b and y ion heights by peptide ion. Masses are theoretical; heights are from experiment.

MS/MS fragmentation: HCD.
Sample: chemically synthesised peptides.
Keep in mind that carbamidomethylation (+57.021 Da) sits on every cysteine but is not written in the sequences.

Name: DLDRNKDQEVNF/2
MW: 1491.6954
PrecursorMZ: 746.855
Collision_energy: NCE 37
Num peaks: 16
166.0863 22 y1+
229.1183 47 b2+
280.1292 38 y2+
344.1452 14 b3+
429.2092 25 b7++
493.2385 30 b8++
500.2463 24 b4+
557.7598 52 b9++
607.2940 16 b10++
614.2892 39 b5+
664.3155 13 b11++
742.3842 54 b6+
857.4112 100 b7+
985.4697 49 b8+
1114.5123 74 b9+
1213.5808 15 b10+

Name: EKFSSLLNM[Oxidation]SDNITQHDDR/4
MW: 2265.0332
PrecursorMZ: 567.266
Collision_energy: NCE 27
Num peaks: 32
175.1190 16 y1+
258.1448 6 b2+
290.1423 29 b5++
290.1459 29 y2+
386.1726 11 y6++
405.1729 8 y3+
405.2133 5 b3+
442.7147 6 y7++
449.8580 12 y11+++
487.8723 28 y12+++
492.2453 5 b4+
499.7361 20 y8++
525.5670 18 y13+++
533.7655 5 b9++
542.2318 26 y4+
557.2496 38 y9++
563.2617 5 y14+++
579.2773 10 b5+
592.2723 9 y15+++
600.7656 100 y10++
670.2903 16 y5+
674.2833 35 y11++
692.3614 60 b6+
731.3048 90 y12++
771.3380 48 y6+
787.8468 16 y13++
805.4454 13 b7+
884.4221 8 y7+
919.4883 8 b8+
998.4650 7 y8+
1113.4919 4 y9+
1200.5239 8 y10+

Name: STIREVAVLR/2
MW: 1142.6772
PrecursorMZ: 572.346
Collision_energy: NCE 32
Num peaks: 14
175.1190 100 y1+
189.0870 13 b2+
288.2030 8 y2+
379.2138 6 b7++
387.2714 5 y3+
421.7640 5 y7++
478.3060 8 y8++
528.8298 3 y9++
557.3770 27 y5+
587.3148 8 b5+
686.4196 48 y6+
757.4203 39 b7+
856.4887 64 b8+
969.5728 47 b9+

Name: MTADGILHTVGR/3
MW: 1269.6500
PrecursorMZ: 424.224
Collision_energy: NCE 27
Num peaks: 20
175.1190 6 y1+
232.1404 12 y2+
233.0954 25 b2+
285.1613 24 y5++
331.2088 16 y3+
341.7034 27 y6++
398.2454 6 y7++
419.1595 1 b4+
426.7561 53 y8++
432.2565 62 y4+
476.1810 1 b5+
484.2696 53 y9++
519.7881 93 y10++
569.3154 90 y5+
570.3120 100 y11++
682.3995 83 y6+
795.4835 5 y7+
852.5050 15 y8+
967.5320 20 y9+
1038.5691 1 y10+

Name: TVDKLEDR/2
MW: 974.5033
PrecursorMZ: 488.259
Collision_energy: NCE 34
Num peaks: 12
175.1190 36 y1+
201.1234 22 b2+
290.1459 15 y2+
316.1503 5 b3+
330.6874 10 y5++
388.2009 23 y6++
419.1885 17 y3+
437.7351 9 y7++
532.2725 42 y4+
660.3675 29 y5+
775.3945 100 y6+
874.4629 2 y7+

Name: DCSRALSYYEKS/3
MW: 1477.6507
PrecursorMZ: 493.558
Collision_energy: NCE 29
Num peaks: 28
106.0499 19 y1+
234.1448 48 y2+
260.1026 9 b4++
263.6290 11 y4++
276.0649 24 b2+
295.6212 25 b5++
345.1607 23 y5++
352.1632 13 b6++
363.0969 1 b3+
363.1874 31 y3+
388.6767 6 y6++
395.6793 12 b7++
477.2109 2 b8++
519.1980 13 b4+
526.2507 80 y4+
558.7878 9 y9++
590.2351 53 b5+
602.3038 100 y10++
682.3192 9 y11++
687.3113 8 b11++
689.3141 35 y5+
703.3192 33 b6+
776.3461 42 y6+
790.3512 32 b7+
889.4302 2 y7+
953.4146 13 b8+
1116.4779 2 b9+
1245.5205 2 b10+

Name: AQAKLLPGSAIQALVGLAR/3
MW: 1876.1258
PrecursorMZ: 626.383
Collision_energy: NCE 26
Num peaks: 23
175.1190 6 y1+
200.1030 4 b2+
246.1561 6 y2+
359.2401 7 y3+
414.2585 8 y8++
416.2616 41 y4+
433.7584 6 b9++
469.2769 23 b10++
470.8005 4 y9++
515.3300 34 y5+
525.8190 9 b11++
578.3458 6 y12++
589.8482 12 b12++
625.3668 50 b13++
626.8723 100 y13++
628.4141 32 y6+
681.9088 9 b14++
699.4512 42 y7+
759.9537 13 b16++
816.4958 13 b17++
827.5098 40 y8+
937.5466 36 b10+
1050.6306 9 b11+

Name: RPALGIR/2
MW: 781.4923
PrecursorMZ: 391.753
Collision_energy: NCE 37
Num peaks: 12
175.1190 100 y1+
254.1611 4 b2+
288.2030 5 y2+
313.7029 10 y6++
325.1983 10 b3+
345.2245 10 y3+
438.2823 6 b4+
458.3085 17 y4+
495.3038 50 b5+
529.3456 26 y5+
608.3879 10 b6+
626.3984 75 y6+